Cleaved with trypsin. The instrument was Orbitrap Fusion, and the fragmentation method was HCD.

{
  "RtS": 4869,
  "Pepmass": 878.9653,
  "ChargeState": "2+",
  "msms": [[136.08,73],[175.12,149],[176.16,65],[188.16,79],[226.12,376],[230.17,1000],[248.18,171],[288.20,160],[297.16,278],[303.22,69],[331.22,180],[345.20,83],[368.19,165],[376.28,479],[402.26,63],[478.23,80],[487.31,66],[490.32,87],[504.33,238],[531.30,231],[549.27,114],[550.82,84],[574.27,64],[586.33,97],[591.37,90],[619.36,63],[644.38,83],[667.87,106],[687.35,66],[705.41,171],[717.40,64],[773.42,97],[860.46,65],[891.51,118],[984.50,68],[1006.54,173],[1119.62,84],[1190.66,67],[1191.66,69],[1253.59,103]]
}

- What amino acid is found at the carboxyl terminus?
  K (lysine).

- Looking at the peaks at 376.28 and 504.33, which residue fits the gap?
  The step is 128.05; glutamine (Q) has residue mass 128.06 and matches it.

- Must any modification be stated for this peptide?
  Yes. The peptide carries the following: a TMT 6/10/11-plex tag on the N-terminus and a TMT 6/10/11-plex tag on K11.

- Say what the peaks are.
  y1+ +K(+229.16) 376.28, y2+ +Q 504.33, y3+ +D 619.36, y6+ +SFM 984.50, b1+ +(+229.16)-T 331.22, b2+ +A 402.26, b3+ +E 531.30, b4+ +I 644.38, b5+ +E 773.42, b6+ +S 860.46, b9+ +FMD 1253.59, y2-NH3+ 487.31, a1+ 303.22, intact tag 230.17

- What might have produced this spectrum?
  (+229.16)-TAEIESFMDQK(+229.16), 99%

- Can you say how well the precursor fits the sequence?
  Calc. m/z 878.9632, error +2.4 ppm.

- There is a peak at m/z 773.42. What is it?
  The ion b5+ accounts for m/z 773.42: the first 5 residues (TAEIE), charge 1+.

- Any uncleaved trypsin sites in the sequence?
  No site was missed.